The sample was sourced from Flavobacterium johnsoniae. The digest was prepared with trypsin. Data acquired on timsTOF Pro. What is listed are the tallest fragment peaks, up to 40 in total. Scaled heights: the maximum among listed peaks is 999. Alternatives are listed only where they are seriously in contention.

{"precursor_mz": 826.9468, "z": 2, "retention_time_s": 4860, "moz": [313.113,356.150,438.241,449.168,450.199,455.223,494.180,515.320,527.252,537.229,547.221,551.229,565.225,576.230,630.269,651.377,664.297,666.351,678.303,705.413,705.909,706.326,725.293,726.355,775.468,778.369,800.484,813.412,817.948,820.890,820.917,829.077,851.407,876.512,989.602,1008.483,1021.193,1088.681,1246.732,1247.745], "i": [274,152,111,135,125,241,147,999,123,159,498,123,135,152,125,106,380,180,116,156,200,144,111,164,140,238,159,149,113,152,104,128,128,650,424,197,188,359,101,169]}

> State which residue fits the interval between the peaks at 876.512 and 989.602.
Difference 113.090, in line with leucine or isoleucine (L/I) (residue mass 113.084).

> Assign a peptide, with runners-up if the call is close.
1) DGAYSAVLTFLPTGLK	0.99

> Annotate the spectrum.
y5 (515.320) | y7 +FL (775.468) | y8 +T (876.512) | y9 +L (989.602) | y10 +V (1088.681) | y12 +SA (1246.732) | y13 2+ +Y (705.413) | b5 (494.180) | b6 +A (565.225) | b7 +V (664.297) | b6-H2O (547.221) | a6 (537.229) | prec-H2O 2+ (817.948) | y13 2+ M+1 (705.909)